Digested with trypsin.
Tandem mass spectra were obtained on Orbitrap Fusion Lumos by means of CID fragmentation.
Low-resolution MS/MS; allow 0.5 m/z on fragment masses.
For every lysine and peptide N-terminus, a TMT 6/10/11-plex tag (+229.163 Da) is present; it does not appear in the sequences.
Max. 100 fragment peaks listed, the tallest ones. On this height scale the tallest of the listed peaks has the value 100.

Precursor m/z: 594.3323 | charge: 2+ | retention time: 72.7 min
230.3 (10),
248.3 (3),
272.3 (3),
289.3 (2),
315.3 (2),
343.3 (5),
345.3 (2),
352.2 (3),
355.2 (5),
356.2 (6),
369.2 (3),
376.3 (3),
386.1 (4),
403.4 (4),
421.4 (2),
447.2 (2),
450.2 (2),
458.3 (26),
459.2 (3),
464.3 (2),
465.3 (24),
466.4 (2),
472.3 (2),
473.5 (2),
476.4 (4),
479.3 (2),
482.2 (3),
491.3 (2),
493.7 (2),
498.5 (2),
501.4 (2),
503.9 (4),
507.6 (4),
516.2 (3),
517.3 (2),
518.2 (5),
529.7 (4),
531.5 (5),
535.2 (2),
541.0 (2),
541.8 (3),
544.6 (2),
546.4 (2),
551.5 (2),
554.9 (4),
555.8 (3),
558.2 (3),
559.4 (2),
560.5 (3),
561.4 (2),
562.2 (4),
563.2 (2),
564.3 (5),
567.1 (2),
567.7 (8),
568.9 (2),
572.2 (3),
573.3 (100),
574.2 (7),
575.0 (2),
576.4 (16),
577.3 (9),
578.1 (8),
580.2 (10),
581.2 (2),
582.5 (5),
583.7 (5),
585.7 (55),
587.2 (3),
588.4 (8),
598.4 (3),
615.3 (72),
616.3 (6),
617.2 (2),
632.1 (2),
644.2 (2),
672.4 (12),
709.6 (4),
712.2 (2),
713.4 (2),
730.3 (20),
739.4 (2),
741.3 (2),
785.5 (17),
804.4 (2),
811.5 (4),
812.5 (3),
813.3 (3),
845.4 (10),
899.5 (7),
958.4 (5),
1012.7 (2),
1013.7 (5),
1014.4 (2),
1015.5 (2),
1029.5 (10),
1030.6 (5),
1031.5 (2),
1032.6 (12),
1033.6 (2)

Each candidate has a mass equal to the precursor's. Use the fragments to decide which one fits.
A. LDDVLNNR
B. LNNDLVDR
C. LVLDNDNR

LDDVLNNR, candidate A.

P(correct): 99%
Assignments: y2 = 289.3; a1 = 315.3; b1 = 343.3; y3-17 = 386.1; b2 = 458.3; b2 M+1 = 459.2; y4 = 516.2; b3 = 573.3; b3 M+1 = 574.2; parent-18(2+) = 585.7; y5 = 615.3; y5 M+1 = 616.3; b4 = 672.4; y6-17 = 713.4; y6 = 730.3; b5 = 785.5; y7 = 845.4; b6 = 899.5